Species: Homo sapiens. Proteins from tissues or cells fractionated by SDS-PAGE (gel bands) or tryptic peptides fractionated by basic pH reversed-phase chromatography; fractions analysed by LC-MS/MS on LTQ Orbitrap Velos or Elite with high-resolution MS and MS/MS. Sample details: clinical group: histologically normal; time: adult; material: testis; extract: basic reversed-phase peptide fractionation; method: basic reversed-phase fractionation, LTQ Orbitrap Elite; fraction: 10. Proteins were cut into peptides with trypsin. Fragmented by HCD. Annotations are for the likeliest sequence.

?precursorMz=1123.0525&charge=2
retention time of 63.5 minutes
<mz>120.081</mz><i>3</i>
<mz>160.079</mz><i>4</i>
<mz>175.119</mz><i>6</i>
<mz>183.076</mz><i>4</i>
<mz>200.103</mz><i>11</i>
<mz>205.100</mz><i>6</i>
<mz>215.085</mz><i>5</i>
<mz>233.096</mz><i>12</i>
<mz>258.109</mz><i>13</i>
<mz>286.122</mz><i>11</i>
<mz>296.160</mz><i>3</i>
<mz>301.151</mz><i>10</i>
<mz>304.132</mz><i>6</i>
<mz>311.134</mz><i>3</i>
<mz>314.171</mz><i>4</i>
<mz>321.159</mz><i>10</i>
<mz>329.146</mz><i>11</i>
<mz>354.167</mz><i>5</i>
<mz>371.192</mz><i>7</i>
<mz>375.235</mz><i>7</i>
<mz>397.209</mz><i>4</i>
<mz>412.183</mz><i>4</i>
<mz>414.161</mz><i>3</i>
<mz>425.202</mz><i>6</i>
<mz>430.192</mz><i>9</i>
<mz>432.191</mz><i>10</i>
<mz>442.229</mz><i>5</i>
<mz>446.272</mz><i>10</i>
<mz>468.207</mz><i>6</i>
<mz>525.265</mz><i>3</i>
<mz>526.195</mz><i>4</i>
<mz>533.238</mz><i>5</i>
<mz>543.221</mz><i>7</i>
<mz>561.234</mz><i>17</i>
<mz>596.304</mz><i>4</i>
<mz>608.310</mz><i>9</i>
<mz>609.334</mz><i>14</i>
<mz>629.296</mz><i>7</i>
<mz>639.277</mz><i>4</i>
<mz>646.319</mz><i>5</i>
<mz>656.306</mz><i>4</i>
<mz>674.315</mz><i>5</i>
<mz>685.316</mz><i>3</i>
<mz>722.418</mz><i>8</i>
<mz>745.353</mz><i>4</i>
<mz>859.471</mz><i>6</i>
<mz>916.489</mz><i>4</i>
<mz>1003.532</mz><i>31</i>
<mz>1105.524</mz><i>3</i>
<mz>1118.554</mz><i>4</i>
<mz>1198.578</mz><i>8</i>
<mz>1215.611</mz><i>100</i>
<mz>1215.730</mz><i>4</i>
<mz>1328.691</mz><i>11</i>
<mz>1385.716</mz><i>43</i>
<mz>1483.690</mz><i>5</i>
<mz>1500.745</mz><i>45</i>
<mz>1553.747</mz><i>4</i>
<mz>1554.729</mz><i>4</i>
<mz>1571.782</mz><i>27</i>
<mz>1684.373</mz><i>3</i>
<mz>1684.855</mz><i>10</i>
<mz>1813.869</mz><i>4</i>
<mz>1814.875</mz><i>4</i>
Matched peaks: y1 (175.119) | AQ internal (200.103) | a2 (205.100) | b2-H2O (215.085) | b2 (233.096) | QE internal (258.109) | b3-H2O (286.122) | ELA-H2O internal (296.160) | TAQ internal (301.151) | b3 (304.132) | AQE-H2O internal (311.134) | ELA internal (314.171) | AQE internal (329.146) | QEL internal (371.192) | y3 (375.235) | TAQE internal (430.192) | b4 (432.191) | AQEL internal (442.229) | y4 (446.272) | a5 (533.238) | b5-H2O (543.221) | b5 (561.234) | y11++ (608.310) | y5 (609.334) | a6 (646.319) | b6-H2O (656.306) | b6 (674.315) | y6 (722.418) | b7 (745.353) | y7 (859.471) | y9 (1003.532) | y10 (1118.554) | y11-NH3 (1198.578) | y11 (1215.611) | y12 (1328.691) | y13 (1385.716) | y14 (1500.745) | y15 (1571.782) | y16 (1684.855)
Ranking:
1) MTAQELAN[+0.9840]GIPDSGHLYASIR - 0.99
Modifications: deamidation on N8
Formula: C96H153N27O33S
Calculated mass: 2244.0845 Da
Explained intensity: 82%
Bonds covered: 17 of 20
Organism: Homo sapiens
Observed mass: 2244.090 Da
Order not shown by the fragments: M1-T2, S13-G14, S19-I20